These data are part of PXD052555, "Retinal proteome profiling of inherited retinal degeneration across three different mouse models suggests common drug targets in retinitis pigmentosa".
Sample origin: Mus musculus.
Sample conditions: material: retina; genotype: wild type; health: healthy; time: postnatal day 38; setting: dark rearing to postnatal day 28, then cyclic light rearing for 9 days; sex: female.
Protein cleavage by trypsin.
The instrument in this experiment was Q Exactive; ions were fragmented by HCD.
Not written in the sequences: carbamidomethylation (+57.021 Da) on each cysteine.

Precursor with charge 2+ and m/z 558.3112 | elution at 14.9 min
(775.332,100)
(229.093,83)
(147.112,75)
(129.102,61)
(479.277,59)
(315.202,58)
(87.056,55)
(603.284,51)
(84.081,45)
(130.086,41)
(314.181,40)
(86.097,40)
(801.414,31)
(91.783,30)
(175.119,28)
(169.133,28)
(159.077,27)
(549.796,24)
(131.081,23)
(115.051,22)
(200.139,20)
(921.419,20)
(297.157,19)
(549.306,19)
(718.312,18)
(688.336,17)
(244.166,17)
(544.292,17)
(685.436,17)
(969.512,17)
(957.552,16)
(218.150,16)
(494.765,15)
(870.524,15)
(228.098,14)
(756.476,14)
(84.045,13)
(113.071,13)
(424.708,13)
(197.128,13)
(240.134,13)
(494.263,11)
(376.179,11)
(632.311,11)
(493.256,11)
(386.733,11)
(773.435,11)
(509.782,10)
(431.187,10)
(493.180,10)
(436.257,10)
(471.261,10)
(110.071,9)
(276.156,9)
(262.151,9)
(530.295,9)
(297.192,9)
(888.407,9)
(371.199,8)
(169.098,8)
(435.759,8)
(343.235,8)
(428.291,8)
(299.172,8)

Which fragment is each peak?
147.112 is y1+; 218.150 is y2+; 315.202 is y3+; 428.291 is y4+; 685.436 is y6+; 756.476 is y7+; 870.524 is y8+; 435.759 is y8++; 957.552 is y9+; 479.277 is y9++; 159.077 is b2+; 431.187 is b5+; 688.336 is b7+; 801.414 is b8+; 969.512 is b10+; 129.102 is y1-H2O+; 130.086 is y1-NH3+; 200.139 is y2-H2O+; 297.192 is y3-H2O+; 228.098 is b3-H2O+; 131.081 is a2+; 549.306 is parent-H2O++; 549.796 is parent-NH3++; 84.081 is imm. K-NH3; 86.097 is imm. L/I; 87.056 is imm. N

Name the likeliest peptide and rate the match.
GTSNATRIPAK
ID confidence: 0.99
Other possibilities: -
Probable second peptide in the scan: GGNIGDGGGAADR/2 at m/z 558.76, with 115.051 is b2+; 175.119 is y1+; 229.093 is b3+; 603.284 is y7+; 718.312 is y8+; 775.332 is y9+